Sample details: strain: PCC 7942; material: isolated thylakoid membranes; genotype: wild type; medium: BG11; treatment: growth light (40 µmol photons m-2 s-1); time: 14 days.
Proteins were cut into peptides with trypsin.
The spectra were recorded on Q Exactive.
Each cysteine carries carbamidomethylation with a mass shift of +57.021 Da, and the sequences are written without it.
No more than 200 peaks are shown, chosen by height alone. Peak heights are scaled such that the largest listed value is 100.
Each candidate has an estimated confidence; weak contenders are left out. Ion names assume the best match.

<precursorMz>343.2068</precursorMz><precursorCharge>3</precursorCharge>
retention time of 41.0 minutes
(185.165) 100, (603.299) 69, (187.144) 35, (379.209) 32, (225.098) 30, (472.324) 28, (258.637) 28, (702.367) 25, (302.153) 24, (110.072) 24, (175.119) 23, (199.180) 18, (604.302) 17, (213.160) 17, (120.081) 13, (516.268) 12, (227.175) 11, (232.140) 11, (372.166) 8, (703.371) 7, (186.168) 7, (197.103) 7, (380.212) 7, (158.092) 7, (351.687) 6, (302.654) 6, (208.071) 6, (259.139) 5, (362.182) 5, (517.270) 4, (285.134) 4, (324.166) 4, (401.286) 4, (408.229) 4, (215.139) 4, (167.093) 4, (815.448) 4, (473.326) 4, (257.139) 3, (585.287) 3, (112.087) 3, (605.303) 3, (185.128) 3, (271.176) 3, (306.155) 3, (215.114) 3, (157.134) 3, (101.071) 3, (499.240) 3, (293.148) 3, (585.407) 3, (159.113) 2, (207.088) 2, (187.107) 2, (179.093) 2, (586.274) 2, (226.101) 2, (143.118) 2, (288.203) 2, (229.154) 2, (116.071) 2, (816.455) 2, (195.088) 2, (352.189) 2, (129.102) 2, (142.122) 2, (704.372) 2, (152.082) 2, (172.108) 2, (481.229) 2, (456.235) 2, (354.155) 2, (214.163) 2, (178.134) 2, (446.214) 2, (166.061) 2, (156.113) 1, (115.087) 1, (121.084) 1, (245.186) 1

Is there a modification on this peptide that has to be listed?
No, none to report.

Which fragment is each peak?
175.119	y1
232.140	y2
379.209	y3
516.268	y4
258.637	y4^2
603.299	y5
302.153	y5^2
702.367	y6
351.687	y6^2
815.448	y7
408.229	y7^2
213.160	b2
158.092	y1-NH3
215.114	y2-NH3
362.182	y3-NH3
499.240	y4-NH3
585.287	y5-H2O
586.274	y5-NH3
293.148	y5-H2O^2
185.165	a2
159.113	internal-VS-CO
187.107	internal-VS
197.103	internal-SH-CO
199.180	internal-IL-CO
207.088	internal-SH-H2O
225.098	internal-SH
227.175	internal-IL
257.139	internal-HF-CO
285.134	internal-HF
306.155	internal-VSH-H2O
324.166	internal-VSH
354.155	internal-SHF-H2O
372.166	internal-SHF
110.072	immonium H
112.087	immonium R-NH3
120.081	immonium F
121.084	immonium F iso1
186.168	a2 iso1
214.163	b2 iso1
226.101	internal-SH iso1
259.139	y4^2 iso1
302.654	y5^2 iso1
352.189	y6^2 iso1
380.212	y3 iso1
517.270	y4 iso1
604.302	y5 iso1
605.303	y5 iso2
703.371	y6 iso1
704.372	y6 iso2
816.455	y7 iso1

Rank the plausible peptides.
VILVSHFGR (99%)

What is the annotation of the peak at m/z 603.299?
m/z 603.299 is assigned as y5, that is, the last 5 residues (SHFGR), charge 1+.

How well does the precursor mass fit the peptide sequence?
Against the calculated m/z of 343.2064, the error is +1.1 ppm.